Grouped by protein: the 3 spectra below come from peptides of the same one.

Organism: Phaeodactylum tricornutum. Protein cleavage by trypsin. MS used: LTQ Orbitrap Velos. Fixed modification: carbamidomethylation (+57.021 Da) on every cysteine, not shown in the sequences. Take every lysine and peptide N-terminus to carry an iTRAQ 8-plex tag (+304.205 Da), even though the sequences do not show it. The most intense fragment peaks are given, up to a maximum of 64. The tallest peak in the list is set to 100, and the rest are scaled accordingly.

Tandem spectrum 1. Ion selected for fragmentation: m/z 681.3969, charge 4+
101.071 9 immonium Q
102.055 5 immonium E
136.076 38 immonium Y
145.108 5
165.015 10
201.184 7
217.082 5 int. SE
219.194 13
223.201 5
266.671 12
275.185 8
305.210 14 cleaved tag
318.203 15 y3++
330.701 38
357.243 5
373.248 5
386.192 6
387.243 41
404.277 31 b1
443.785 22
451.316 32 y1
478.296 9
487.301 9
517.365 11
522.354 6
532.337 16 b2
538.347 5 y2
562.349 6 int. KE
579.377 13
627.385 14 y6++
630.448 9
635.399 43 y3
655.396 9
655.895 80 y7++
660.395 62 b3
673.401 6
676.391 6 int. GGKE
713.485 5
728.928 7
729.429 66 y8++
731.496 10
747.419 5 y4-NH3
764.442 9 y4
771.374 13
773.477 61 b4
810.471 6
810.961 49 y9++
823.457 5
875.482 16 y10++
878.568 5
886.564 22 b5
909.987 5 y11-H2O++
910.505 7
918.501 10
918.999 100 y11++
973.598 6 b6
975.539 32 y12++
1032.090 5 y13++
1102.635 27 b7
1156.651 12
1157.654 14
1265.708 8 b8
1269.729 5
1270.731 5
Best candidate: VQQLISEYFGGKEPSK (confident)

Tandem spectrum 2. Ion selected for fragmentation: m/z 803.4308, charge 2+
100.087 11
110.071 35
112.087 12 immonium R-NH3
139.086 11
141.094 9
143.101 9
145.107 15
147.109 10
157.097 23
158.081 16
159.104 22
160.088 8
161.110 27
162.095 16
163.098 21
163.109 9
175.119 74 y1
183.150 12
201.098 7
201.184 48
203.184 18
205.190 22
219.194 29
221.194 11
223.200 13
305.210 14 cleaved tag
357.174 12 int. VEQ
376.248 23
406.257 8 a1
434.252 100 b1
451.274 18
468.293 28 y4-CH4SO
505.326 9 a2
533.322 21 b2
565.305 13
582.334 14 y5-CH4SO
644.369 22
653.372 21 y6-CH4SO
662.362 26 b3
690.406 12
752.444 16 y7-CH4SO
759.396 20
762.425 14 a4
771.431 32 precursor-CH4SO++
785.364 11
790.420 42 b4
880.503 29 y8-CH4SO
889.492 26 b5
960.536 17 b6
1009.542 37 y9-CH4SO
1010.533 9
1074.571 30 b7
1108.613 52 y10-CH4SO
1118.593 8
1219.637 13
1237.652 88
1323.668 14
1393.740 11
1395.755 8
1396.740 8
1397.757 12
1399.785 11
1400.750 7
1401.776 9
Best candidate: EVEQVANPIM(ox)R (confident)

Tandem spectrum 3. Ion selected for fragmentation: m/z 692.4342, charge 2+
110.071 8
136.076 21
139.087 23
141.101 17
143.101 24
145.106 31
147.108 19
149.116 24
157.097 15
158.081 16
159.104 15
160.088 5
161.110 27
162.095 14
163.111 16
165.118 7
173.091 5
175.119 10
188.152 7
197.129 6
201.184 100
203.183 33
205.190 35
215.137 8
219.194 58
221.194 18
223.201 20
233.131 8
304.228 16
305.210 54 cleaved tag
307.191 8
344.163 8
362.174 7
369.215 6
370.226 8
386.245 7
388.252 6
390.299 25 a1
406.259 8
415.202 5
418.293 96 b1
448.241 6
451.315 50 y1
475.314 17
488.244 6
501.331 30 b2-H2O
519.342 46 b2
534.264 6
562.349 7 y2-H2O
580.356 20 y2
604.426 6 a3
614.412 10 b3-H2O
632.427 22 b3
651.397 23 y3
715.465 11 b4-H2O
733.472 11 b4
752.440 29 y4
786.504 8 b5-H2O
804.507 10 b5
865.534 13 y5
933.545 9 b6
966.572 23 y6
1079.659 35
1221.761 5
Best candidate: ITITAEK (confident)

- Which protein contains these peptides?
  BiP (Q41074).

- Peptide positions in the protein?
  VQQLISEYFGGKEPSK (373-388), ITITAEK (528-534), EVEQVANPIMR (627-637).

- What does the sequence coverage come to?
  34 of 659 residues covered (5%).